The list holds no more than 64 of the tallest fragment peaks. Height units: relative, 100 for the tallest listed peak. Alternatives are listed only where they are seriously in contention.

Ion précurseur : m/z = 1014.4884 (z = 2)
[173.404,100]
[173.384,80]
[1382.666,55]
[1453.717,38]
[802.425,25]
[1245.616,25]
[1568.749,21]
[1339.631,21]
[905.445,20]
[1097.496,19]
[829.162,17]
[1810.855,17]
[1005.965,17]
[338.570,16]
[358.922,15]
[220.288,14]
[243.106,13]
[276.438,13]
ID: MSGWLAHWQELLDQDAK (prob. 0.99)
Modified residues: none
Bonds covered: 8 of 16
Neutral mass: 2026.962 Da
Peaks accounted for: 802.425 -> y7, 905.445 -> y15(2+), 1005.965 -> precursor-NH3(2+), 1097.496 -> b9, 1245.616 -> y10, 1339.631 -> b11, 1382.666 -> y11, 1453.717 -> y12, 1810.855 -> b15

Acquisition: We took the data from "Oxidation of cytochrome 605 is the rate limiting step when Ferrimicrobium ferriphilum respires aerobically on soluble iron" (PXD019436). This sample is of Ferrimicrobium acidiphilum DSM 19497 origin. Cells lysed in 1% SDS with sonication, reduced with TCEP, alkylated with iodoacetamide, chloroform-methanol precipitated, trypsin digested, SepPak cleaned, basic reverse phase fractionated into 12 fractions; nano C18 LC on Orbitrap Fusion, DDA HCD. Sample conditions: run type: fraction series; strain: DSM 19497; material: cells; fraction: basic reverse phase fraction 04. Proteolysis was carried out with trypsin. Spectra from Orbitrap Fusion, fragmentation method HCD.